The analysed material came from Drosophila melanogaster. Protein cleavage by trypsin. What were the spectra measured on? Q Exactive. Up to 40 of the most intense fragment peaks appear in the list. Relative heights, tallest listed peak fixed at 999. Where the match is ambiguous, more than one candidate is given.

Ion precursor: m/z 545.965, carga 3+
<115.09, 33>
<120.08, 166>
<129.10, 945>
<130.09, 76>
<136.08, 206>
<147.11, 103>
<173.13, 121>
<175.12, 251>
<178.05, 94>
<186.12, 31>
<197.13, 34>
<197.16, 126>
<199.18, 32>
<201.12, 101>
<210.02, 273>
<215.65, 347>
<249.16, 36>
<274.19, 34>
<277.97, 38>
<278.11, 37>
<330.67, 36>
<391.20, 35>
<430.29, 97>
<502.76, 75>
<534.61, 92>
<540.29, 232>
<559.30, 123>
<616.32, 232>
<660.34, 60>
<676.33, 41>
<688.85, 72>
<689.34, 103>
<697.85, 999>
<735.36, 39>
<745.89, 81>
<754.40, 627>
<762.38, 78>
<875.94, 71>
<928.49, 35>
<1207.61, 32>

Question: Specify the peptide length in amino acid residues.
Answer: 13 residues long.

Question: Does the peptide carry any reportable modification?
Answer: No modification to report.

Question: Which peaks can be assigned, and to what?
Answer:
y1: 175.12
y3: 430.29
y3++: 215.65
y5: 660.34
y5++: 330.67
y8++: 502.76
y9++: 559.30
y10++: 616.32
y11++: 697.85
y12++: 754.40
y11-H2O++: 688.85
y11-NH3++: 689.34
y12-NH3++: 745.89
precursor-NH3+++: 540.29
int. LS-CO: 173.13
int. LS: 201.12
int. YN: 278.11
int. LYN: 391.20
immonium Y: 136.08

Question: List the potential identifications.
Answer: KLYNLSKEDDVRR - secure

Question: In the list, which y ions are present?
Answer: y1, y3, y5, y8, y9, y10, y11 and y12.

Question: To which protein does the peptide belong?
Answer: Small ribosomal subunit protein eS6 (RpS6, P29327), residues 143 to 155; it is shared, with other genes numbering 1.

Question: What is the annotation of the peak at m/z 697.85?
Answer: m/z 697.85 = y11++; the last 11 residues (YNLSKEDDVRR), charge 2+.